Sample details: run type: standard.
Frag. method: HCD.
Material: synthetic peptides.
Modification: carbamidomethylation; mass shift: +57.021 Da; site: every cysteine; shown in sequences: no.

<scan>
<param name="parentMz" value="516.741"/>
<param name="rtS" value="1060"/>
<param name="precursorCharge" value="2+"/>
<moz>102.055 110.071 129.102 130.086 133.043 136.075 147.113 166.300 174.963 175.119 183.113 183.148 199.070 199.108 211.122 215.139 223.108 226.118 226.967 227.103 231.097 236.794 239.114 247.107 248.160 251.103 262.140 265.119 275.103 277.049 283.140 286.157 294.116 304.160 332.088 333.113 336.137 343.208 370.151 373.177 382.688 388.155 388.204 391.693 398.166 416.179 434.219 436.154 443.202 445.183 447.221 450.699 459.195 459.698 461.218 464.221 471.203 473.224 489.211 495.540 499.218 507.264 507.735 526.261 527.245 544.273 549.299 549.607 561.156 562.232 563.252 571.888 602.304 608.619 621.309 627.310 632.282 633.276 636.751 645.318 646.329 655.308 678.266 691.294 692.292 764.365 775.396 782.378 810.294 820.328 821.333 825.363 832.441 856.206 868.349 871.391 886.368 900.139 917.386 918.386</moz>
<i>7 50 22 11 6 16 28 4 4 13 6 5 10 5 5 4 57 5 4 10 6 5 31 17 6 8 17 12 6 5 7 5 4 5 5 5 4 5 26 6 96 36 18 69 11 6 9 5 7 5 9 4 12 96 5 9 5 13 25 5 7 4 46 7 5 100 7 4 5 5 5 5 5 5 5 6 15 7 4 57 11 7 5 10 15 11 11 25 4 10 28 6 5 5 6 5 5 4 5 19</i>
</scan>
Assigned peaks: 147.113 [y1 +K], 262.140 [y2 +D], 447.221 [y4 +GQ], 544.273 [y5 +P], 645.318 [y6 +T], 782.378 [y7 +H], 391.693 [y7++], 473.224 [y8++ +Y], 251.103 [b2 +SY], 489.211 [b4 +HT], 886.368 [b8], 129.102 [y1-H2O], 130.086 [y1-NH3], 526.261 [y5-H2O], 527.245 [y5-NH3], 627.310 [y6-H2O], 764.365 [y7-H2O], 382.688 [y7-H2O++], 464.221 [y8-H2O++], 370.151 [b3-H2O], 471.203 [b4-H2O], 868.349 [b8-H2O], 223.108 [a2], 461.218 [a4], 507.735 [prec-H2O++], 199.108 [int TP], 239.114 [int HT], 283.140 [int PGQ], 398.166 [int PGQD], 110.071 [imm(H)], 136.075 [imm(Y)]
Peptide: SYHTPGQDK
How sure: 99%
Molecular formula: C44H65N13O16 | Matched intensity: 56%